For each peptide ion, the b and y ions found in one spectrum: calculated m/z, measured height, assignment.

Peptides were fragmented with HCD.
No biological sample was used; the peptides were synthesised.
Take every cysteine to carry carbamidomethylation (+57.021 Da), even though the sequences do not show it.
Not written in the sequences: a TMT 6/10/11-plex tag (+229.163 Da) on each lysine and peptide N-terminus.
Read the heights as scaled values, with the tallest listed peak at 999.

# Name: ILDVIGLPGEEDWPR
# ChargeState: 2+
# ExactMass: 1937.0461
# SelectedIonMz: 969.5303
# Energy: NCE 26
│ m/z │ rel. int. │ ion │
│ 458.251 │ 999 │ y3 │
│ 953.623 │ 809 │ b7 │
│ 571.365 │ 789 │ b3 │
│ 985.437 │ 749 │ y8 │
│ 1480.810 │ 549 │ b12 │
│ 783.518 │ 470 │ b5 │
│ 1155.543 │ 470 │ y10 │
│ 1367.695 │ 430 │ y12 │
│ 670.434 │ 370 │ b4 │
│ 343.254 │ 330 │ b1 │
│ 1268.627 │ 270 │ y11 │
│ 840.539 │ 240 │ b6 │
│ 456.338 │ 230 │ b2 │
│ 1595.806 │ 210 │ y14 │
│ 1482.722 │ 150 │ y13 │
│ 272.172 │ 130 │ y2 │
│ 702.321 │ 120 │ y5 │
│ 573.278 │ 110 │ y4 │
│ 1098.521 │ 90 │ y9 │
│ 1236.740 │ 70 │ b10 │
│ 175.119 │ 40 │ y1 │
│ 888.385 │ 30 │ y7 │
│ 1050.676 │ 20 │ b8 │

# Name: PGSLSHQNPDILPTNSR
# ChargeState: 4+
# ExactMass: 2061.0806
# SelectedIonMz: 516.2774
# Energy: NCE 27
│ m/z │ rel. int. │ ion │
│ 574.294 │ 999 │ y5 │
│ 631.820 │ 919 │ b10++ │
│ 688.362 │ 799 │ b11++ │
│ 287.651 │ 380 │ y5++ │
│ 525.780 │ 200 │ b8++ │
│ 477.242 │ 90 │ y4 │
│ 744.904 │ 90 │ b12++ │
│ 687.378 │ 50 │ y6 │
│ 344.193 │ 40 │ y6++ │
│ 376.194 │ 30 │ y3 │
│ 468.759 │ 30 │ b7++ │
│ 175.119 │ 10 │ y1 │
│ 800.462 │ 10 │ y7 │
│ 808.451 │ 10 │ b6 │
│ 1050.553 │ 10 │ b8 │

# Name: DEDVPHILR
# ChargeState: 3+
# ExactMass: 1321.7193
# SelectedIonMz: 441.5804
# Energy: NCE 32
│ m/z │ rel. int. │ ion │
│ 589.267 │ 999 │ b3 │
│ 318.203 │ 380 │ y5++ │
│ 635.399 │ 340 │ y5 │
│ 538.346 │ 310 │ y4 │
│ 688.335 │ 310 │ b4 │
│ 401.287 │ 260 │ y3 │
│ 269.677 │ 250 │ y4++ │
│ 474.240 │ 100 │ b2 │
│ 175.119 │ 80 │ y1 │
│ 288.203 │ 70 │ y2 │
│ 345.197 │ 40 │ b1 │
│ 367.737 │ 40 │ y6++ │
│ 461.727 │ 30 │ b6++ │

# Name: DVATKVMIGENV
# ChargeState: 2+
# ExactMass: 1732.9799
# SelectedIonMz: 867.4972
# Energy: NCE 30
│ m/z │ rel. int. │ ion │
│ 658.904 │ 999 │ b8++ │
│ 602.362 │ 849 │ b7++ │
│ 751.936 │ 839 │ b10++ │
│ 808.958 │ 639 │ b11++ │
│ 536.842 │ 350 │ b6++ │
│ 345.197 │ 280 │ b1 │
│ 687.415 │ 270 │ b9++ │
│ 444.266 │ 120 │ b2 │
│ 515.303 │ 100 │ b3 │
│ 973.608 │ 80 │ b5 │
│ 1203.717 │ 80 │ b7 │
│ 232.129 │ 70 │ y2 │
│ 1072.677 │ 70 │ b6 │
│ 1290.729 │ 70 │ y10 │
│ 1389.797 │ 60 │ y11 │
│ 531.277 │ 50 │ y5 │
│ 616.350 │ 50 │ b4 │
│ 1118.644 │ 50 │ y8 │
│ 1219.692 │ 50 │ y9 │
│ 1316.801 │ 40 │ b8 │
│ 418.193 │ 30 │ y4 │
│ 662.318 │ 30 │ y6 │

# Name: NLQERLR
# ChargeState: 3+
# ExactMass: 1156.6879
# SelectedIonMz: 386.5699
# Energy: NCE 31
│ m/z │ rel. int. │ ion │
│ 344.213 │ 999 │ b1 │
│ 175.119 │ 460 │ y1 │
│ 457.297 │ 380 │ b2 │
│ 435.753 │ 350 │ b5++ │
│ 222.656 │ 250 │ y3++ │
│ 288.203 │ 190 │ y2 │
│ 407.748 │ 120 │ y6++ │
│ 492.295 │ 110 │ b6++ │
│ 585.356 │ 110 │ b3 │
│ 714.398 │ 80 │ b4 │
│ 287.177 │ 40 │ y4++ │
│ 351.206 │ 30 │ y5++ │
│ 444.304 │ 30 │ y3 │
│ 573.347 │ 20 │ y4 │
│ 701.405 │ 10 │ y5 │
│ 814.489 │ 10 │ y6 │

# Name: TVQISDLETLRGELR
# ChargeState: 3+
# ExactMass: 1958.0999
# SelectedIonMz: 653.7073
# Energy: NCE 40
│ m/z │ rel. int. │ ion │
│ 288.203 │ 999 │ y2 │
│ 558.345 │ 919 │ b3 │
│ 543.817 │ 849 │ y9++ │
│ 175.119 │ 819 │ y1 │
│ 873.488 │ 699 │ b6 │
│ 430.286 │ 559 │ b2 │
│ 331.218 │ 420 │ b1 │
│ 422.754 │ 260 │ y7++ │
│ 474.267 │ 260 │ y4 │
│ 671.429 │ 230 │ b4 │
│ 836.459 │ 200 │ b13++ │
│ 814.952 │ 130 │ y14++ │
│ 758.461 │ 110 │ b5 │
│ 701.388 │ 70 │ y12++ │
│ 986.572 │ 70 │ b7 │
│ 601.330 │ 60 │ y10++ │
│ 644.846 │ 60 │ y11++ │
│ 743.427 │ 60 │ b11++ │
│ 1086.627 │ 60 │ y9 │
│ 372.230 │ 50 │ y6++ │
│ 765.418 │ 50 │ y13++ │
│ 417.246 │ 40 │ y3 │
│ 487.275 │ 40 │ y8++ │
│ 630.368 │ 40 │ y5 │
│ 771.938 │ 40 │ b12++ │
│ 1288.686 │ 40 │ y11 │
│ 844.500 │ 30 │ y7 │
│ 315.688 │ 20 │ y5++ │

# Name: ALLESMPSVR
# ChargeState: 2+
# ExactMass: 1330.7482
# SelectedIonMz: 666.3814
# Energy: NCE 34
│ m/z │ rel. int. │ ion │
│ 175.119 │ 999 │ y1 │
│ 301.207 │ 879 │ b1 │
│ 656.418 │ 679 │ b4 │
│ 676.345 │ 679 │ y6 │
│ 414.291 │ 669 │ b2 │
│ 743.450 │ 569 │ b5 │
│ 874.491 │ 539 │ b6 │
│ 527.375 │ 390 │ b3 │
│ 1031.555 │ 370 │ y9 │
│ 458.272 │ 350 │ y4 │
│ 918.471 │ 330 │ y8 │
│ 805.387 │ 300 │ y7 │
│ 1058.575 │ 150 │ b8 │
│ 589.313 │ 110 │ y5 │
│ 1157.644 │ 100 │ b9 │
│ 274.187 │ 90 │ y2 │
│ 361.219 │ 20 │ y3 │

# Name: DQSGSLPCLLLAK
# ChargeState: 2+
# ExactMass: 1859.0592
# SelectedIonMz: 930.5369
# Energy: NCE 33
│ m/z │ rel. int. │ ion │
│ 345.197 │ 999 │ b1 │
│ 1043.648 │ 779 │ y7 │
│ 376.276 │ 669 │ y1 │
│ 817.425 │ 609 │ b6 │
│ 447.313 │ 460 │ y2 │
│ 704.341 │ 290 │ b5 │
│ 560.397 │ 270 │ y3 │
│ 1515.877 │ 260 │ y12 │
│ 1187.593 │ 190 │ b9 │
│ 673.481 │ 90 │ y4 │
│ 473.256 │ 80 │ b2 │
│ 1413.761 │ 80 │ b11 │
│ 1074.509 │ 60 │ b8 │

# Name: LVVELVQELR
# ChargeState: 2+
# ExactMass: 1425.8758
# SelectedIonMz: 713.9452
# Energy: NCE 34
│ m/z │ rel. int. │ ion │
│ 288.203 │ 999 │ y2 │
│ 343.254 │ 819 │ b1 │
│ 442.323 │ 579 │ b2 │
│ 175.119 │ 500 │ y1 │
│ 1084.636 │ 450 │ y9 │
│ 670.434 │ 430 │ b4 │
│ 783.518 │ 410 │ b5 │
│ 985.568 │ 360 │ y8 │
│ 882.586 │ 330 │ b6 │
│ 1139.687 │ 280 │ b8 │
│ 541.391 │ 250 │ b3 │
│ 757.457 │ 230 │ y6 │
│ 886.499 │ 180 │ y7 │
│ 1010.645 │ 130 │ b7 │
│ 644.373 │ 80 │ y5 │
│ 545.304 │ 70 │ y4 │
│ 1252.771 │ 60 │ b9 │
│ 417.246 │ 40 │ y3 │

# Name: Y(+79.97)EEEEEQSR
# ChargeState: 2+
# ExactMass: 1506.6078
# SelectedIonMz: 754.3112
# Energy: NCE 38
│ m/z │ rel. int. │ ion │
│ 175.119 │ 999 │ y1 │
│ 989.370 │ 859 │ b5 │
│ 390.210 │ 779 │ y3 │
│ 860.328 │ 729 │ b4 │
│ 731.285 │ 709 │ b3 │
│ 1118.413 │ 679 │ b6 │
│ 519.252 │ 669 │ y4 │
│ 648.295 │ 549 │ y5 │
│ 602.242 │ 490 │ b2 │
│ 473.200 │ 450 │ b1 │
│ 777.337 │ 410 │ y6 │
│ 262.151 │ 340 │ y2 │
│ 1035.422 │ 300 │ y8 │
│ 906.380 │ 280 │ y7 │
│ 1246.471 │ 200 │ b7 │

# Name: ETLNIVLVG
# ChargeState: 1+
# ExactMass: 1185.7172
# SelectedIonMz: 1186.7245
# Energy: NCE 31
│ m/z │ rel. int. │ ion │
│ 899.540 │ 999 │ b6 │
│ 687.387 │ 839 │ b4 │
│ 800.472 │ 829 │ b5 │
│ 1012.624 │ 799 │ b7 │
│ 1111.692 │ 300 │ b8 │
│ 573.345 │ 190 │ b3 │
│ 460.260 │ 150 │ b2 │
│ 359.213 │ 100 │ b1 │

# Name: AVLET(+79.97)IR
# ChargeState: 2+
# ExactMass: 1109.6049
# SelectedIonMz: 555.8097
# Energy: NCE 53
│ m/z │ rel. int. │ ion │
│ 400.276 │ 999 │ b2 │
│ 301.207 │ 959 │ b1 │
│ 175.119 │ 879 │ y1 │
│ 513.360 │ 390 │ b3 │
│ 288.203 │ 250 │ y2 │
│ 642.402 │ 140 │ b4 │